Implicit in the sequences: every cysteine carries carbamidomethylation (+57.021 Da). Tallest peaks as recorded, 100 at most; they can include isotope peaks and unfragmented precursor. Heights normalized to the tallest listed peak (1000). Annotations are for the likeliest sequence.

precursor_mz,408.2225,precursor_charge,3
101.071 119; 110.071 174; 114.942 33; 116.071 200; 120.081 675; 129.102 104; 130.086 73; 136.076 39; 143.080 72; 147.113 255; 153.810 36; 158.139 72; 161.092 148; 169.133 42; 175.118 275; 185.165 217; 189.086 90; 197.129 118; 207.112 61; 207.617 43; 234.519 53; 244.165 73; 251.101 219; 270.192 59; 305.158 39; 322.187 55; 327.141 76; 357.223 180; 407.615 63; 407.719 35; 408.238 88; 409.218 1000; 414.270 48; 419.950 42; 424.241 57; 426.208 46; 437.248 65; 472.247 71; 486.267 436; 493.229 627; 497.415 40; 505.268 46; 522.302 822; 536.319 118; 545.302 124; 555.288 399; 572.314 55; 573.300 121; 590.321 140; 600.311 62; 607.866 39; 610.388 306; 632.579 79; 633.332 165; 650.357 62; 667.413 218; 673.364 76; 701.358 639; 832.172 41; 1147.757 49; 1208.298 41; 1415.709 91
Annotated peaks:
101.071: immonium Q
120.081: immonium F
175.118: y1
270.192: b2
305.158: y2-NH3
322.187: y2
357.223: b3
486.267: b4
505.268: y4-NH3
522.302: y4
545.302: a5
555.288: b5-H2O
573.300: b5
633.332: y5-NH3
650.357: y5
673.364: a6
701.358: b6
Best candidate: RLSESQLSFR
Confidence: 99%
Not ruled out: none found
Precursor error: -0.7 ppm
Cleavages seen: 7 of 9
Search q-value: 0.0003
Protein match: RNA-binding protein 14 (RBM14, Q96PK6)
Species: Homo sapiens
Observed mass: 1221.646 Da
Order not shown by the fragments: R1-L2, L7-S8

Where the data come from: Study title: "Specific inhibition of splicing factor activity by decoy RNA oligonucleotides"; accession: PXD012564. Organism of origin: Homo sapiens. The protease here was trypsin. The data come from Q Exactive. These are deconvoluted peaks, so an ion of higher charge, the precursor included, can appear at its 1+ m/z.